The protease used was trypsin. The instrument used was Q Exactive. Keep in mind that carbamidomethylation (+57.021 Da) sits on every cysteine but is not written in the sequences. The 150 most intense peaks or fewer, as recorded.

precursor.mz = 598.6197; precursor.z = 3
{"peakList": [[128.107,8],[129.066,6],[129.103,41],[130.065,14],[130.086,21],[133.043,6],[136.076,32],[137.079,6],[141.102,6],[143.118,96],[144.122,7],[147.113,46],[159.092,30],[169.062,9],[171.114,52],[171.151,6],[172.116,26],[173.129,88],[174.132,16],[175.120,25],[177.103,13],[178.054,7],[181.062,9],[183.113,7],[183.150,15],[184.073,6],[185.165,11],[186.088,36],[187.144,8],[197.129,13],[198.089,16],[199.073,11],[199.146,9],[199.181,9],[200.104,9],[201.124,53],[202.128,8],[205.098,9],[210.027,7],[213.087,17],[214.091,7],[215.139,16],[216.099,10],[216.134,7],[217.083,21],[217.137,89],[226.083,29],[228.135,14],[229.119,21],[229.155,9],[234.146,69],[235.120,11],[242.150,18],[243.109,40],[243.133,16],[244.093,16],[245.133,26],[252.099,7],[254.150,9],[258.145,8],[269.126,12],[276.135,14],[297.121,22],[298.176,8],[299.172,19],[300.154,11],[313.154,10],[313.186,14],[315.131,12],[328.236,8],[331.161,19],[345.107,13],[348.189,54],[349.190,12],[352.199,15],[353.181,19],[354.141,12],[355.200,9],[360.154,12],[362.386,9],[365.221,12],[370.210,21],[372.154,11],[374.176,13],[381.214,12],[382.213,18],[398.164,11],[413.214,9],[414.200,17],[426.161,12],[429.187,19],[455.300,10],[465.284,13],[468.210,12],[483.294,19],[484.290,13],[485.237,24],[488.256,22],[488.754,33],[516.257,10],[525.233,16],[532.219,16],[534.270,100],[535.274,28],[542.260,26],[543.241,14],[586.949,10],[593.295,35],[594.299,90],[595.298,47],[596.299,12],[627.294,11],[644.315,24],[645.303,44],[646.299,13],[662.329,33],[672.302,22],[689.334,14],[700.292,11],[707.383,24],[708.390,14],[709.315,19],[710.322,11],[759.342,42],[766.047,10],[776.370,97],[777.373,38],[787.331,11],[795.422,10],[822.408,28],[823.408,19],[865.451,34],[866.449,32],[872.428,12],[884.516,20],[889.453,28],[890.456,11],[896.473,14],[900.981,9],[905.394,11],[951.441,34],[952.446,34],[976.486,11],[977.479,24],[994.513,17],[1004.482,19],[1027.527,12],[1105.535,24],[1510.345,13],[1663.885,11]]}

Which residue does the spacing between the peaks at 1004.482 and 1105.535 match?
The two peaks differ by 101.053; this matches threonine (T), residue mass 101.048.

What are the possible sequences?
AVENAGFTDINQWNSK, 99%

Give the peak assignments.
534.270 y4, 776.370 y6, 143.118 a2, 234.146 y2, 348.189 y3, 171.114 b2, 147.113 y1, 645.303 y5-17, 759.342 y6-17, 129.103 y1-18, 243.109 NAG internal, 777.373 y6+i, 662.329 y5, 159.092 W immonium, 889.453 y7, 535.274 y4+i, 542.260 b6, 485.237 b5, 1105.535 y9, 644.315 y5-18, 672.302 b7-17, 297.121 ENA-18 internal, 130.086 y1-17, 331.161 y3-17, 1004.482 y8, 429.187 NQW internal, 414.200 b4, 525.233 b6-17, 689.334 b7, 276.135 AGF internal, 315.131 ENA internal, 872.428 y7-17, 468.210 b5-17, 349.190 y3+i, 905.394 b9, 300.154 b3, 372.154 ENAG internal, 890.456 y7+i, 516.257 y4-18, 144.122 a2+i, 216.134 y2-18

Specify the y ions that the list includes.
y1, y2, y3, y4, y5, y6, y7, y8 and y9.

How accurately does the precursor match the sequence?
Computed m/z 598.6200, giving -0.4 ppm error.